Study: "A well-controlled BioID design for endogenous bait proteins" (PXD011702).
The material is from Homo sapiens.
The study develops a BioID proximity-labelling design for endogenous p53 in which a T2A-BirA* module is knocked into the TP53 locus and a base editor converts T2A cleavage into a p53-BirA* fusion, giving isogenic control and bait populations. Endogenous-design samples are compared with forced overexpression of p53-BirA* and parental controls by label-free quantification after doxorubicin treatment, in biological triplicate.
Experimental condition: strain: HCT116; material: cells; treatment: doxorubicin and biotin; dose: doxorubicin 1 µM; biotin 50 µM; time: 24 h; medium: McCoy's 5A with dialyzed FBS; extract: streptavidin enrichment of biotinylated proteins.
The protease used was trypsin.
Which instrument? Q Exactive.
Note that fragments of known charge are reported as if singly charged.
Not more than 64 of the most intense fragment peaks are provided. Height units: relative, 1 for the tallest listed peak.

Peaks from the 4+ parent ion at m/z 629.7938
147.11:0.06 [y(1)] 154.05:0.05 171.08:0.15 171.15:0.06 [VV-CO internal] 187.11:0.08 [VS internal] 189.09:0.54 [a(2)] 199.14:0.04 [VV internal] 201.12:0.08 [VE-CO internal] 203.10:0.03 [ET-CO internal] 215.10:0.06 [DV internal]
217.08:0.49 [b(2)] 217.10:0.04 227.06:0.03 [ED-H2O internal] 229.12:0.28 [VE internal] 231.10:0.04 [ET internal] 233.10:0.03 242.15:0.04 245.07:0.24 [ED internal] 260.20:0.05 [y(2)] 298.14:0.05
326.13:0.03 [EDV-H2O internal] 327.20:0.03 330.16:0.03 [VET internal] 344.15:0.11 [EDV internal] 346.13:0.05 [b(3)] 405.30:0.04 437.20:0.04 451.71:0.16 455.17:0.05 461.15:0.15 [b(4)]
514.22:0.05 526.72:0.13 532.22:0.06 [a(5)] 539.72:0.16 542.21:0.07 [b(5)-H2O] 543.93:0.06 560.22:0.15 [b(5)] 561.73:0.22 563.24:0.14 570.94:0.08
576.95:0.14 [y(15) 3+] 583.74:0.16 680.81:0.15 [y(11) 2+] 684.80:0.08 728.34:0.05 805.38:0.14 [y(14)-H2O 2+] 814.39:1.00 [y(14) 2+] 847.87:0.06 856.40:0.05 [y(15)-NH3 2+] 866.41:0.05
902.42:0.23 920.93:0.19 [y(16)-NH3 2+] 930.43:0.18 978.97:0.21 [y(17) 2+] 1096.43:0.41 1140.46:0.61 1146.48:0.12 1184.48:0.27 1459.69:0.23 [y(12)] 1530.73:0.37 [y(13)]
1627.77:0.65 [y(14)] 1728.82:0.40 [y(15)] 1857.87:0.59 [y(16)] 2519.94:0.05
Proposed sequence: SEEDVVETPAVSHDEHTHQEIK (0.99)
Modifications: none
Theoretical neutral mass: 2515.1463 Da
Bonds covered: 12 of 21
Cleavage: one end was not made by the enzyme
Order not fixed by the main ion series: S1-E2, S12-E20